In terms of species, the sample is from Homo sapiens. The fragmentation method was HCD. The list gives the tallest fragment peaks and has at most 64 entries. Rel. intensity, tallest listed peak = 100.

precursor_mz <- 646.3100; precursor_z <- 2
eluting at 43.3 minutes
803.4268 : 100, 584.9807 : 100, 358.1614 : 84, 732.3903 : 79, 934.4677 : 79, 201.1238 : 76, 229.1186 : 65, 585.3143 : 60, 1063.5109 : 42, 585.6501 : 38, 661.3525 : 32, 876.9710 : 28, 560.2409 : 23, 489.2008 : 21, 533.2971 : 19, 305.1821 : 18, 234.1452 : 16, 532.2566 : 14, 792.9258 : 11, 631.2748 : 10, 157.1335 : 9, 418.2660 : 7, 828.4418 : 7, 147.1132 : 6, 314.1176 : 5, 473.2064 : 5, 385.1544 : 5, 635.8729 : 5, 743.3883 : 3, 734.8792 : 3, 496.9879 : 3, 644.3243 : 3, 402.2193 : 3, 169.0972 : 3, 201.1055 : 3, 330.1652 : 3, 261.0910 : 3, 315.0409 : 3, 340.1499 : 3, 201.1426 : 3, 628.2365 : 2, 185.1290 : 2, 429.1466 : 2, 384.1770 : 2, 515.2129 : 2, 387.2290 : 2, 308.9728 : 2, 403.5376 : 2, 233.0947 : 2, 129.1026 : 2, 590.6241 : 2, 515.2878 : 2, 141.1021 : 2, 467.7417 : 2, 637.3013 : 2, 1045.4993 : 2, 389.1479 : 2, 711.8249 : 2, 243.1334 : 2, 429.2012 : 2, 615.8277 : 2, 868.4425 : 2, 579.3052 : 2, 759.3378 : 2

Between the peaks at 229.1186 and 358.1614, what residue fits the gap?
Between the peaks lies a gap of 129.0428, matching glutamate (E), for which the residue mass is 129.0426.

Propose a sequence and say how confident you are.
DLEMAAQDLASK [90%]

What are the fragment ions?
y_8 at 803.4268; b_3 at 358.1614; y_7 at 732.3903; y_9 at 934.4677; a_2 at 201.1238; b_2 at 229.1186; y_10 at 1063.5109; y_6 at 661.3525; b_5 at 560.2409; b_4 at 489.2008; y_5 at 533.2971; y_3 at 305.1821; y_2 at 234.1452; y_10 2+ at 532.2566; b_6 at 631.2748; int(LA-CO) at 157.1335; y_4 at 418.2660; y_1 at 147.1132; y_6-NH3 at 644.3243; y_8 2+ at 402.2193; a_3 at 330.1652; int(EM) at 261.0910; b_3-H2O at 340.1499; int(LA) at 185.1290; int(EM-CO) at 233.0947; y_1-H2O at 129.1026; y_5-H2O at 515.2878; y_9 2+ at 467.7417; y_10-H2O at 1045.4993; int(LE) at 243.1334; b_7 at 759.3378

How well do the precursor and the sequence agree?
The theoretical m/z is 646.3136, which gives an error of -5.5 ppm.

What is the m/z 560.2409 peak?
The peak at m/z 560.2409 comes from b_5, that is, the first 5 residues (DLEMA), charge 1+.

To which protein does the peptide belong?
Sorting nexin-4 (SNX4, O95219), residues 327 to 338.

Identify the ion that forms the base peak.
The ion y_8 accounts for m/z 803.4268: the last 8 residues (AAQDLASK), charge 1+.